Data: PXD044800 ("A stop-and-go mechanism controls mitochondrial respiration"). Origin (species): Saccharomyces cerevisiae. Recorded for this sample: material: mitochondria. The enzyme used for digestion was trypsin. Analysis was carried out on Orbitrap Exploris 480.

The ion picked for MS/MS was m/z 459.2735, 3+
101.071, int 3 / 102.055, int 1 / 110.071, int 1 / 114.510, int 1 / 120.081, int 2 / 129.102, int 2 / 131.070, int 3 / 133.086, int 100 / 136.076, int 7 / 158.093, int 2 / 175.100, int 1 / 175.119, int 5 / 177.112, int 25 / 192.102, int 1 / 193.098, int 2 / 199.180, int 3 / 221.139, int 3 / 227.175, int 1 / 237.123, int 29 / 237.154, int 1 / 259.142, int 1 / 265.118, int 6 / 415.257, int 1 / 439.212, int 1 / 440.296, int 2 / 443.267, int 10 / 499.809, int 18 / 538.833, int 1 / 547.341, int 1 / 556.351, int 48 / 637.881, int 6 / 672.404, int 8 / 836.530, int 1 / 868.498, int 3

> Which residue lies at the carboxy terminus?
Arginine, symbol R.

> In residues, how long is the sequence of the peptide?
A total of 12 residues.

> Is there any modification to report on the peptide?
No.

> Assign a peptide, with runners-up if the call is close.
1. TYLLGRPVSITR - near certain

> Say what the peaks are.
136.08 (Y immonium), 158.09 (y1-NH3), 175.12 (y1), 199.18 (int. LL-CO), 227.18 (int. LL), 237.12 (a2), 259.14 (y2-NH3), 265.12 (b2), 440.30 (int. LLGR), 443.27 (y8++), 499.81 (y9++), 547.34 (y10-H2O++), 556.35 (y10++), 637.88 (y11++), 672.40 (y6), 868.50 (y8-NH3)

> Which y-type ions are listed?
y1, y6, y8, y9, y10 and y11.

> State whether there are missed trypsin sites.
It has none.

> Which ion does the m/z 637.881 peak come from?
At m/z 637.881: y11++, corresponding to the last 11 residues (YLLGRPVSITR), charge 2+.